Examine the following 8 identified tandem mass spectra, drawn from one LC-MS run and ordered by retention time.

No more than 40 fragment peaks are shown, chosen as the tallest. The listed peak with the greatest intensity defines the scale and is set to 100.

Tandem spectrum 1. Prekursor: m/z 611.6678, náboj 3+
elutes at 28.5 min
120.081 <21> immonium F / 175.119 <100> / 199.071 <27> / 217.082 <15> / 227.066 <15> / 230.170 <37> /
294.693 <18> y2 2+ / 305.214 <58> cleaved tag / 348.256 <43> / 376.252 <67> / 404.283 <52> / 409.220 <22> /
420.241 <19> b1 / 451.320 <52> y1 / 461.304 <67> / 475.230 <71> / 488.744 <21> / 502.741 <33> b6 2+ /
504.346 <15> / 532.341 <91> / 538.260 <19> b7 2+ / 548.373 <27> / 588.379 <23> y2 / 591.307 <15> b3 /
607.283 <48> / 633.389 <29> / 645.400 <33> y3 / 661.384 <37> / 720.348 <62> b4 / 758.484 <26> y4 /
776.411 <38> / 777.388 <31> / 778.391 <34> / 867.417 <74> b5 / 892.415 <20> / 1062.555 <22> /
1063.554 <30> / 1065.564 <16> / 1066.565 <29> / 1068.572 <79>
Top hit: [+304.2071]-DNGEFHALGHK[+304.2071] (confidence 99%)
Modified residues: a TMTpro tag on the N-terminus and a TMTpro tag on K11
Precursor mass error: -0.6 ppm

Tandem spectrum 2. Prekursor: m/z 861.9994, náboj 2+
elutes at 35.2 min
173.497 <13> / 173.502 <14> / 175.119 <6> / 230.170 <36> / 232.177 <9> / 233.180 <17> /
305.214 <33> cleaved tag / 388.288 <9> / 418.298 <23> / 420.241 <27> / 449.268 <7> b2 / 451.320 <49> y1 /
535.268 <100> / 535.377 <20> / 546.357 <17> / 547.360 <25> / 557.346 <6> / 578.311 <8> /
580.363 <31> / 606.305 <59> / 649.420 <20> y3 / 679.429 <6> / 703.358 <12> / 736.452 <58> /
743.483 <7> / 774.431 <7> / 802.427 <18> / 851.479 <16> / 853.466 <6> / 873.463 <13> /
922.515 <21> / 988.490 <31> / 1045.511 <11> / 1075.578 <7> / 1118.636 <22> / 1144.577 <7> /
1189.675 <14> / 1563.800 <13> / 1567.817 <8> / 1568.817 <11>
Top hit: [+304.2071]-GSPASGALEPTK[+304.2071] (confidence 90%)
Modified residues: a TMTpro tag on the N-terminus and a TMTpro tag on K12
Precursor mass error: +1.9 ppm
Probably mixed in: [+304.2071]-DDAPVADGVEK[+304.2071] (2+), giving b2 at 535.268; y2 at 580.363; b3 at 606.305; y3 at 679.429; b4 at 703.358; y4 at 736.452; b5 at 802.427; y5 at 851.479; b6 at 873.463; y6 at 922.515; b7 at 988.490; b8 at 1045.511; y8 at 1118.636; b9 at 1144.577; y9 at 1189.675

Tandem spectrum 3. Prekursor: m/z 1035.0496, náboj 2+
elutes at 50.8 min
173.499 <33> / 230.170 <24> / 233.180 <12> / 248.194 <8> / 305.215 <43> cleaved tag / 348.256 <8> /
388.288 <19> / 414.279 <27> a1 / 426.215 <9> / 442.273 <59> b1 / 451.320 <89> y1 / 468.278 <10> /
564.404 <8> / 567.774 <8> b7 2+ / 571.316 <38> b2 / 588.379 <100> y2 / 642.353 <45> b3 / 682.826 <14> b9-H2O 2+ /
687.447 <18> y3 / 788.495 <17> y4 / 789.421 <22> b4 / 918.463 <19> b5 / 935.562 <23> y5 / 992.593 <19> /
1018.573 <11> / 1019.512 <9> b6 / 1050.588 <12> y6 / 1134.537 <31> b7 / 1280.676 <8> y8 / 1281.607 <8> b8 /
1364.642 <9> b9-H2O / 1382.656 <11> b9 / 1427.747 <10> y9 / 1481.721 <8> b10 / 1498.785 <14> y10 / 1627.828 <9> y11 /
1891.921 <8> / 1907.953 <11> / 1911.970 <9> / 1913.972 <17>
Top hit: [+304.2071]-HEAFETDFTVHK[+304.2071] (confidence 99%)
Modified residues: a TMTpro tag on the N-terminus and a TMTpro tag on K12
Precursor mass error: -1.4 ppm

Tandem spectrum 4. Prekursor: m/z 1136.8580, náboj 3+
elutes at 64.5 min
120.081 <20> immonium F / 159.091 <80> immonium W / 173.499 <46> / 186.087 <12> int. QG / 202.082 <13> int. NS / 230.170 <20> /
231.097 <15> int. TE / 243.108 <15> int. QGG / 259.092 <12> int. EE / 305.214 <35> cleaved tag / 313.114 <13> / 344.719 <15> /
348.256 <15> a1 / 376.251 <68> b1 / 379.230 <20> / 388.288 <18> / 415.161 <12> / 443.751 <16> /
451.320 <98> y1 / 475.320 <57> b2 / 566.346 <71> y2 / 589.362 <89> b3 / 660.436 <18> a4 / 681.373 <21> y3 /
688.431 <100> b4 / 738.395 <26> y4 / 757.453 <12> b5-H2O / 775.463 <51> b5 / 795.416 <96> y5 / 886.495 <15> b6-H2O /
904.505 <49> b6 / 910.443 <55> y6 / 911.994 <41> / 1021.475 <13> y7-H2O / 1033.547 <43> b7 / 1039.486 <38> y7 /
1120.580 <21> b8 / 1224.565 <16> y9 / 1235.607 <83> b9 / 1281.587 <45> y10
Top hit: [+304.2071]-AVNVSEESDWTENSFQGGQEDGGDDK[+304.2071] (confidence 99%)
Modified residues: a TMTpro tag on the N-terminus and a TMTpro tag on K26
Precursor mass error: -0.0 ppm

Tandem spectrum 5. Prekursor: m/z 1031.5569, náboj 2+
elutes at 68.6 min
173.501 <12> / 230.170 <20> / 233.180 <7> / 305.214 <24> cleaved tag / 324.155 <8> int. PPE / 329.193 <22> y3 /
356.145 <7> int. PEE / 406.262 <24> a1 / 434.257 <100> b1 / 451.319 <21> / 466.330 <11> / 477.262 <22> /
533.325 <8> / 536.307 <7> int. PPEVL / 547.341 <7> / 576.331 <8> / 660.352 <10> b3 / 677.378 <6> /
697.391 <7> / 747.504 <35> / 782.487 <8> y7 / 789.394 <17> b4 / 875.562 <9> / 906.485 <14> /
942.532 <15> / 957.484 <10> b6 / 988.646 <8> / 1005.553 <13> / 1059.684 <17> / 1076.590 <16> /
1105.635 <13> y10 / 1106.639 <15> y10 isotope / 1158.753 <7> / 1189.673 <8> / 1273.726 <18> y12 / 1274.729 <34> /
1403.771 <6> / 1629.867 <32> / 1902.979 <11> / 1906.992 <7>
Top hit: [+304.2071]-EPEEPAPPEVLLQPGR (confidence 90%)
Modified residues: a TMTpro tag on the N-terminus
Precursor mass error: -3.6 ppm

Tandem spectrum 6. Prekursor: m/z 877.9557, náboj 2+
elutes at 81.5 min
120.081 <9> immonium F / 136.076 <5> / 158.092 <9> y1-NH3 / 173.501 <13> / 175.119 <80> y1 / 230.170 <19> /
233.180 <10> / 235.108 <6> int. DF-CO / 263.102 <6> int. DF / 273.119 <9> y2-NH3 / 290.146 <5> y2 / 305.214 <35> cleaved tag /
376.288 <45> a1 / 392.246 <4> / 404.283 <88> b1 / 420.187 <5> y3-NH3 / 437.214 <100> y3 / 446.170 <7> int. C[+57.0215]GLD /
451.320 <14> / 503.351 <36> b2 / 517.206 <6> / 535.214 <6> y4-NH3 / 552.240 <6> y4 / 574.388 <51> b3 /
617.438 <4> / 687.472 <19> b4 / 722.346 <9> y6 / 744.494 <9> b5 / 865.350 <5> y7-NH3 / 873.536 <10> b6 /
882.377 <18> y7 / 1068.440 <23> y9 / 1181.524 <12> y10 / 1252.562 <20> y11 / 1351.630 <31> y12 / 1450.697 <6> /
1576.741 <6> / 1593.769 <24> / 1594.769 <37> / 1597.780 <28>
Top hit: [+304.2071]-VVAIGEC[+57.0215]GLDFDR (confidence 99%)
Modified residues: a TMTpro tag on the N-terminus and carbamidomethylation on C7
Precursor mass error: -1.4 ppm

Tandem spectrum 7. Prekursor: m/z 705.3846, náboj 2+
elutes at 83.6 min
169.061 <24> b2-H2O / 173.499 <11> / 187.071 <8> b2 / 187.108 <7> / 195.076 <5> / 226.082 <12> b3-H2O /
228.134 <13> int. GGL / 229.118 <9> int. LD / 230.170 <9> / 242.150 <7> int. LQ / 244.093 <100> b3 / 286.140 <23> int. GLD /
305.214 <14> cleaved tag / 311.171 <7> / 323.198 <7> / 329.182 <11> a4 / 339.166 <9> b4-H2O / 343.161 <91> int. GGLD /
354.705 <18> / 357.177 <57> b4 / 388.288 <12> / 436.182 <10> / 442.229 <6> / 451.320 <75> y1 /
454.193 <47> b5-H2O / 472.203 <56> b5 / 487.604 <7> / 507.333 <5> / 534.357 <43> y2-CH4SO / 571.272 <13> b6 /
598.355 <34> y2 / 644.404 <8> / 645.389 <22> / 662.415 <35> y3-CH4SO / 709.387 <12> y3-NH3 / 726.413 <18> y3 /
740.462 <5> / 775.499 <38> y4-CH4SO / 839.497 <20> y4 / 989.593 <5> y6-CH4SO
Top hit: [+42.0106]-SGGLDVLQM[+15.9949]K[+304.2071] (confidence 99%)
Modified residues: acetylation on the N-terminus, oxidation on M9 and a TMTpro tag on K10
Precursor mass error: -0.7 ppm

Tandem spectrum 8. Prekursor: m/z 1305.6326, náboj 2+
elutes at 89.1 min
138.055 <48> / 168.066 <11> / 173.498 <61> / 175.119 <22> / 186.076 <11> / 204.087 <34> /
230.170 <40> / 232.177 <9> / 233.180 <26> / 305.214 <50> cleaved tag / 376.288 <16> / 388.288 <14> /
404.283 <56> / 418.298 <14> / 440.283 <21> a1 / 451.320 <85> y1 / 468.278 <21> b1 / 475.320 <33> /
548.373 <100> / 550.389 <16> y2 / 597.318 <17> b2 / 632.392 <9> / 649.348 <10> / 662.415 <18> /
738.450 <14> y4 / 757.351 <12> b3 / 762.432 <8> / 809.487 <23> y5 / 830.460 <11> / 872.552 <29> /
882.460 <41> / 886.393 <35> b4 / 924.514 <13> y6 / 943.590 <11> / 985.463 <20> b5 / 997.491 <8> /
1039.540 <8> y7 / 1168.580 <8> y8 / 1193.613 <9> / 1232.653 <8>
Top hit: [+304.2071]-YEC[+57.0215]EVTNELEDDAGMVK[+304.2071] (confidence 99%)
Modified residues: a TMTpro tag on the N-terminus, carbamidomethylation on C3 and a TMTpro tag on K17
Precursor mass error: +0.8 ppm

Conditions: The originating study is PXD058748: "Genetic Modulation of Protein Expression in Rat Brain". The analysed material came from Rattus norvegicus. The sample: material: whole brain. Peptides were generated by digestion with trypsin. The fragmentation method was HCD, and the measurements were made on Orbitrap Fusion.